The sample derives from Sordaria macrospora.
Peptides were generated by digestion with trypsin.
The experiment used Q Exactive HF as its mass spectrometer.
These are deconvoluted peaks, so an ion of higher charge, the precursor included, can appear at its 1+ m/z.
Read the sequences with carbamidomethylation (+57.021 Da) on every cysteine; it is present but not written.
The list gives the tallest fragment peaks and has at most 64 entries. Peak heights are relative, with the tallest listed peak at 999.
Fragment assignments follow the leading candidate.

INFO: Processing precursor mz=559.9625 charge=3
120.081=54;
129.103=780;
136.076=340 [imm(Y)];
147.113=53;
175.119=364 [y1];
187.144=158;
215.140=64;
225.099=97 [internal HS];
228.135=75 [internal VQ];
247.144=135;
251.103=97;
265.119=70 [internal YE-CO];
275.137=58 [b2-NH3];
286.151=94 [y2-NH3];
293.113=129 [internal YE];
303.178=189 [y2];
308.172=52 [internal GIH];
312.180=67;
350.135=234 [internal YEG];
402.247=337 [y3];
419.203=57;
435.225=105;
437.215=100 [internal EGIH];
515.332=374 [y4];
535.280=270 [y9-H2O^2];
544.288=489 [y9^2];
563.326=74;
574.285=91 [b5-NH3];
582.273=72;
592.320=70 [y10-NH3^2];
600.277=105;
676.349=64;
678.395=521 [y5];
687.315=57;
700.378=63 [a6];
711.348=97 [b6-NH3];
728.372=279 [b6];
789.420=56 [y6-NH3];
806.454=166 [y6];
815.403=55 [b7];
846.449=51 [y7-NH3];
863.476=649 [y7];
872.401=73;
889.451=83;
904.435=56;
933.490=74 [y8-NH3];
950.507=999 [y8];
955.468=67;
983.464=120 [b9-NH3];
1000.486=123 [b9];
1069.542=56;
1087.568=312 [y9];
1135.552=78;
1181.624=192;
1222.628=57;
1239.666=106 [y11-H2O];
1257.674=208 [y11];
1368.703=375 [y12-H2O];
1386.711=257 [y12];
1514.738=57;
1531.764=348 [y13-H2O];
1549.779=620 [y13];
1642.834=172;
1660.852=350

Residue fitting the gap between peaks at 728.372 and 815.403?
With a residue mass of 87.032, serine (S) matches the gap of 87.031.

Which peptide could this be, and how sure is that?
KYEGIHSGQYLVQR (99%)

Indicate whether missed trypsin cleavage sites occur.
Missed sites: 1, after K1.

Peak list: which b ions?
b6, b7 and b9.

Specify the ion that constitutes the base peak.
m/z 950.507, ion y8, the last 8 residues (SGQYLVQR), charge 1+.

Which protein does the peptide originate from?
Fe2OG dioxygenase domain-containing protein (SMACR_02180, A0A8S8ZYS7), residues 315 to 328.